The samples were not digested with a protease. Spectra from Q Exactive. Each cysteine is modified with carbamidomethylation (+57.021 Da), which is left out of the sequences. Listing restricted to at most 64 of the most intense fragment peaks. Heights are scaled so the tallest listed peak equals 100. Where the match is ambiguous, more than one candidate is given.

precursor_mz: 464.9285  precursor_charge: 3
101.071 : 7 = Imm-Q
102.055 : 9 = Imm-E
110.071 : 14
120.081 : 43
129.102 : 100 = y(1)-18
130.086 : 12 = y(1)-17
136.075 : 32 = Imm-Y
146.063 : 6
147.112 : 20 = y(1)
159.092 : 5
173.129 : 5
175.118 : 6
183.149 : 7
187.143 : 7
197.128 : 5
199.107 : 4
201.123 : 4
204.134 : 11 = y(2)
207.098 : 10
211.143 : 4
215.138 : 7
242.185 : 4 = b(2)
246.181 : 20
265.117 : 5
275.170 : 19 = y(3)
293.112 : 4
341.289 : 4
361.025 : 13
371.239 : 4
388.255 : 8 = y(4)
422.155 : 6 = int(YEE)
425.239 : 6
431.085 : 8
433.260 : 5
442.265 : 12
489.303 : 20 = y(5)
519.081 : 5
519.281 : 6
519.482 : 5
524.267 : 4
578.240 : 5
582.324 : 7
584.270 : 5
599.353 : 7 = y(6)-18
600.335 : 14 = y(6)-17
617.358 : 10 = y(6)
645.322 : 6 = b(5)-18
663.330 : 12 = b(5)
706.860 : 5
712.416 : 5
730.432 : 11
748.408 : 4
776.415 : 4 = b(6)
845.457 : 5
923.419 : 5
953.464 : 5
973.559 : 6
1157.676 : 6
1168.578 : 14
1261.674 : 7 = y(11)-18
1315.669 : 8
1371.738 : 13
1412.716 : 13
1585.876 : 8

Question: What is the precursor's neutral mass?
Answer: 1391.764 Da, calculated as (m/z − 1.00728) × 3.

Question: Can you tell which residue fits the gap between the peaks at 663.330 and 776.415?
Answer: The observed gap, 113.085, agrees with the residue mass of leucine or isoleucine (L/I), 113.084.

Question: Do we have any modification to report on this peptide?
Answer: No modifications to list.

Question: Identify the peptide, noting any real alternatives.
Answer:
1. IKYEELQTLAGK - 99%

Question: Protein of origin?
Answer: Keratin, type II cytoskeletal 8 (Krt8, P11679), residues 290 to 301.

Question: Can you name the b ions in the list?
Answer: b2, b5 and b6.

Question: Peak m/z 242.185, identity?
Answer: For m/z 242.185, the assignment is b(2): the first 2 residues (IK), charge 1+.

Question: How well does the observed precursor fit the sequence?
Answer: Using the theoretical m/z of 464.9293, one obtains an error of -1.7 ppm.